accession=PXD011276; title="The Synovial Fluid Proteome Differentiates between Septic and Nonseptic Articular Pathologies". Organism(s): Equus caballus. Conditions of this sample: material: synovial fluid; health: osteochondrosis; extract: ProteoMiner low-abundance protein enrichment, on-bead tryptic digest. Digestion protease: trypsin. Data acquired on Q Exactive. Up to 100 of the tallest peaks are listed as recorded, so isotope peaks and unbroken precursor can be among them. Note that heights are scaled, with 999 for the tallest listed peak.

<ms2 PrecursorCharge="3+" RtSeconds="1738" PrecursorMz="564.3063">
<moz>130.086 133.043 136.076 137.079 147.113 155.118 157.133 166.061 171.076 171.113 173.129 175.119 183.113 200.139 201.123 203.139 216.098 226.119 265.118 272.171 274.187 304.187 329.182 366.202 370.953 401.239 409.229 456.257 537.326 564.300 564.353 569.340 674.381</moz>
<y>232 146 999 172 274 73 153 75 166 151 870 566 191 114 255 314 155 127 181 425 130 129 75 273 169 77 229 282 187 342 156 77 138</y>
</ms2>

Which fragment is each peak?
175.119 [y1 +R] | 272.171 [y2 +P] | 409.229 [y3 +H] | 537.326 [y4 +K] | 674.381 [y5 +H] | 201.123 [b2 +SL] | 329.182 [b3 +Q] | 183.113 [b2-18] | 173.129 [a2] | 171.113 [int. VA]

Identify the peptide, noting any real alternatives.
SLQVALEEFHKHPR (prob. 99%)

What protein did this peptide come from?
Retinoic acid receptor responder protein 2 (A0A9L0TU46), residues 29 to 42.

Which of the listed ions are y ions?
y1, y2, y3, y4 and y5.